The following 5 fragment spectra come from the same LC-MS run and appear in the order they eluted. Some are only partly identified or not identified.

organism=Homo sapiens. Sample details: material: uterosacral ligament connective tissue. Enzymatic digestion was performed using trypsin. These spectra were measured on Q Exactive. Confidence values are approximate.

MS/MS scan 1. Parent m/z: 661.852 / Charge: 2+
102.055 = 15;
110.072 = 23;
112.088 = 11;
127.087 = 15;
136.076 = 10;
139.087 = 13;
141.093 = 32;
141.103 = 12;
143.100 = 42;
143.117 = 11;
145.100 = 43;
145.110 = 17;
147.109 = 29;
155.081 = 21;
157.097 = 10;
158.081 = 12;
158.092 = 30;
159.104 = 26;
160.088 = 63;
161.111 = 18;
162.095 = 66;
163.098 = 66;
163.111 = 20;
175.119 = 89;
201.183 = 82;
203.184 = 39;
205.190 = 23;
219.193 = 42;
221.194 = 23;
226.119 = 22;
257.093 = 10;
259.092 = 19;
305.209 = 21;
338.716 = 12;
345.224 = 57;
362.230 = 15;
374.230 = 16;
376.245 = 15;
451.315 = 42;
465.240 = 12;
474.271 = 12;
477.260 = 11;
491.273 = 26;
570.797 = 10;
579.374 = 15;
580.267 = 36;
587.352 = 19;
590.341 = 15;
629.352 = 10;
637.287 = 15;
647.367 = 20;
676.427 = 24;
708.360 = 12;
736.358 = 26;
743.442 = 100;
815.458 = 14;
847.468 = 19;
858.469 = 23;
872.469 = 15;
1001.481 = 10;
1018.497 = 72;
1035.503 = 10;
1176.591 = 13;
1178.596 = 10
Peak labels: none
Top candidate: unidentified
Precursor neutral mass: 1321.689 Da

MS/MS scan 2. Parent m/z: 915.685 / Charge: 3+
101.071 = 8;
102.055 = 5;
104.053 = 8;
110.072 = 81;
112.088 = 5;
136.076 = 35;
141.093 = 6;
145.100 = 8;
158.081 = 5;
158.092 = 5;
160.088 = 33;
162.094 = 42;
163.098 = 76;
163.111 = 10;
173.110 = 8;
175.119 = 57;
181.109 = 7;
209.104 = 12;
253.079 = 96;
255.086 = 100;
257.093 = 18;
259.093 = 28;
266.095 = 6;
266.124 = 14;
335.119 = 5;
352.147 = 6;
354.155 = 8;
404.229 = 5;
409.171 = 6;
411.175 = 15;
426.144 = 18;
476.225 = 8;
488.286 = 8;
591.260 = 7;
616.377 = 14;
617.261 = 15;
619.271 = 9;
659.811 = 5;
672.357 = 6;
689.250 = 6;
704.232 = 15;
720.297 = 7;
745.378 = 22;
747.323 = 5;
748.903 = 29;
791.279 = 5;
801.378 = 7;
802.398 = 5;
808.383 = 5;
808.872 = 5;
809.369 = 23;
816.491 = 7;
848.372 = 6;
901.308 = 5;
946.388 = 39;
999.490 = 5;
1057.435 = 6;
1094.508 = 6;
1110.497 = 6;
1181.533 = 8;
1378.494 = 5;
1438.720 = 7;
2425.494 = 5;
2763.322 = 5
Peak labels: 101.071 [imm. Q], 102.055 [imm. E], 104.053 [imm. M], 110.072 [imm. H], 112.088 [imm. R-NH3], 136.076 [imm. Y], 158.092 [y1-NH3], 175.119 [y1], 426.144 [b3], 476.225 [y3], 591.260 [y4], 689.250 [b11 2+], 704.232 [b5], 720.297 [y5], 791.279 [b6], 901.308 [b7-H2O], 946.388 [y7], 1057.435 [y8-NH3]
Top candidate: (+42.01)-MDHYDSQQTNDYMQPEEDWDR - 0.90
Modified residues: acetylation on the N-terminus; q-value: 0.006; Precursor neutral mass: 2744.033 Da; Residues whose order the peaks leave open: M1-H3, Y4-D5, Q7-D11, Y12-Q14, P15-E16, W19-D20

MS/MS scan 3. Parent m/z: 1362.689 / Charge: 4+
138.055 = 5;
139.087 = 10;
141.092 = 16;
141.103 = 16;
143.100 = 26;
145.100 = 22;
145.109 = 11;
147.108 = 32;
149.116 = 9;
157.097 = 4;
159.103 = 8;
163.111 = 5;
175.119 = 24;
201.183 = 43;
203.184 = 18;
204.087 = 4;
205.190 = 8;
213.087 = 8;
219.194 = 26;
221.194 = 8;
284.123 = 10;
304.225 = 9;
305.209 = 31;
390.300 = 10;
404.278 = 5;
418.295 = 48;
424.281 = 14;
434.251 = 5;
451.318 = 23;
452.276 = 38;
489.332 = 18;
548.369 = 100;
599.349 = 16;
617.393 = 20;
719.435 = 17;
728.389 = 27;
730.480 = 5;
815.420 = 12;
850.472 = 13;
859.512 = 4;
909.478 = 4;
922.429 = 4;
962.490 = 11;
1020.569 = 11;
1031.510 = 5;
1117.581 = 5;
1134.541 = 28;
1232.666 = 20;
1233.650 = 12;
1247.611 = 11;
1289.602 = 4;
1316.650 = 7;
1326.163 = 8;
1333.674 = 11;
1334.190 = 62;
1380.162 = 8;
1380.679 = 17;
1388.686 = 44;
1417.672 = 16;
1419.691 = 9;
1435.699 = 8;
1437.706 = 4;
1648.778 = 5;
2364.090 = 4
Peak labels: none
Top candidate: unknown
Precursor neutral mass: 5446.727 Da

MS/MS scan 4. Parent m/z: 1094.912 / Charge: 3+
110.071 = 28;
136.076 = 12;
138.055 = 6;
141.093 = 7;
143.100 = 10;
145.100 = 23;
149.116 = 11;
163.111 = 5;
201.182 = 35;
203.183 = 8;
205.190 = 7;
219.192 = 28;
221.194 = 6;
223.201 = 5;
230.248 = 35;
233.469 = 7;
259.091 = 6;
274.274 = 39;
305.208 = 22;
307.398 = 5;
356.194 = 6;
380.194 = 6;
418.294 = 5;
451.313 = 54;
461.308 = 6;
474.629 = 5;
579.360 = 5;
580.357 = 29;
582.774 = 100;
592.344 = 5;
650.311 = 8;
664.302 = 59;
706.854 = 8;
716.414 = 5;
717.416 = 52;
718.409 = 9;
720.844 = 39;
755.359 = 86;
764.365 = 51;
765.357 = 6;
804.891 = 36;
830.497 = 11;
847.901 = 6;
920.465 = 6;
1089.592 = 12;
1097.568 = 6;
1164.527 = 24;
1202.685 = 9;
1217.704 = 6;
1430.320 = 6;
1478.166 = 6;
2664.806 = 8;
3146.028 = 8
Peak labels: 110.071 [imm. H], 136.076 [imm. Y], 305.208 [intact tag], 451.313 [y1], 461.308 [b1], 580.357 [y2], 582.774 [b7 2+], 592.344 [b2], 664.302 [b8 2+], 717.416 [y3], 720.844 [b9 2+], 755.359 [b10-H2O 2+], 764.365 [b10 2+], 804.891 [b11-H2O 2+], 830.497 [y4], 920.465 [b5], 1089.592 [y6], 1097.568 [b16 2+], 1164.527 [b7], 1202.685 [y7]
Top candidate: (+304.21)-RMPC(+57.02)AEDYLSVVLNQLC(+57.02)VLHEK(+304.21) - 0.99
Modified residues: an iTRAQ 8-plex tag on the N-terminus, carbamidomethylation on C4, carbamidomethylation on C17 and an iTRAQ 8-plex tag on K22; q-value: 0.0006; Precursor neutral mass: 3281.714 Da; Residues whose order the peaks leave open: P3-A5, E6-D7, V11-Q15, C17-V18

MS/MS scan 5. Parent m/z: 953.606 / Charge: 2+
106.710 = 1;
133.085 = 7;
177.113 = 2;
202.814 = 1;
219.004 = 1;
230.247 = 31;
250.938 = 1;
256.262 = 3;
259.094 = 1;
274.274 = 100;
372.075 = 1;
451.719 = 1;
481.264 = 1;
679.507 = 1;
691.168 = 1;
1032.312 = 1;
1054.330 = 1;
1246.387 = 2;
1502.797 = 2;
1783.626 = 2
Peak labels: none
Top candidate: none found
Precursor neutral mass: 1905.197 Da